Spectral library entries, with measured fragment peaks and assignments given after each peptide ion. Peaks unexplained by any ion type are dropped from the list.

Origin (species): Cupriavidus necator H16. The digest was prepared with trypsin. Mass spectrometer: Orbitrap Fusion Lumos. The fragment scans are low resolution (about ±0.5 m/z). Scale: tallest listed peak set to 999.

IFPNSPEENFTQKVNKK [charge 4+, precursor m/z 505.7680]
146.93 251 y1
233.06 999 a2
261.06 396 b2
358.18 199 b3
389.19 340 y3
472.32 262 b4
488.28 389 y4
541.25 329 b5-H2O
587.22 542 y15³⁺
616.36 293 y5
618.25 583 y10²⁺
636.70 435 y16³⁺
682.76 263 y11²⁺
731.68 417 y12²⁺
744.37 248 y6
774.79 206 y13²⁺
831.99 401 y14²⁺
845.44 343 y7
Probability correct: 99%

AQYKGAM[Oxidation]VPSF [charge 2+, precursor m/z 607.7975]
136.05 502 immonium Y
200.11 240 b2
253.18 416 y2
350.12 977 y3
426.69 290 y8²⁺
766.27 449 b7
865.35 999 b8
Probability correct: 98%